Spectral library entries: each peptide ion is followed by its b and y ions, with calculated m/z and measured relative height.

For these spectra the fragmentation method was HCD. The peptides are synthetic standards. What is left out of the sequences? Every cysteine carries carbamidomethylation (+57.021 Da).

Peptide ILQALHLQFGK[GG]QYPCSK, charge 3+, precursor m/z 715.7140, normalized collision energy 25
147.113 12 y1
227.175 23 b2
355.234 9 b3
491.228 30 y4
541.258 9 y8++
614.793 10 y9++
654.292 13 y5
682.396 5 b11++
735.364 10 y11++
746.425 6 b12++
782.350 11 y6
803.893 25 y12++
860.435 16 y13++
895.954 39 y14++
917.557 8 b8
959.983 100 y15++
1016.525 39 y16++
1064.625 6 b9
1081.510 7 y8
1228.578 7 y9

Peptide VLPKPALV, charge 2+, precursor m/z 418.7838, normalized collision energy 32
118.086 26 y1
213.160 22 b2
231.170 18 y2
302.207 3 y3
312.708 21 y6++
399.260 100 y4
527.355 13 y5
606.397 5 b6
624.408 56 y6

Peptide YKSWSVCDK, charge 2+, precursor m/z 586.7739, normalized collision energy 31
147.113 4 y1
262.140 5 y2
292.166 21 b2
379.198 6 b3
422.170 22 y3
505.242 20 y8++
521.239 8 y4
608.271 21 y5
794.350 20 y6
881.382 100 y7
1009.477 4 y8
1026.435 2 b8

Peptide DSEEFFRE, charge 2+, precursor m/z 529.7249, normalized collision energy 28
148.060 10 y1
203.066 32 b2
299.653 7 y4++
304.162 32 y2
332.109 13 b3
428.695 2 y6++
451.230 58 y3
456.198 1 b7++
461.151 12 b4
472.211 2 y7++
598.298 100 y4
608.220 3 b5
727.341 94 y5
856.384 52 y6
911.389 3 b7
943.416 2 y7

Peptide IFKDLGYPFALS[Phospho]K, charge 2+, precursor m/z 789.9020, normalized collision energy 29
261.160 46 b2
314.111 20 y2
504.282 100 b4
617.366 36 b5
742.354 76 y6
837.451 52 b7
962.438 49 y8
1075.522 37 y9
1190.549 26 y10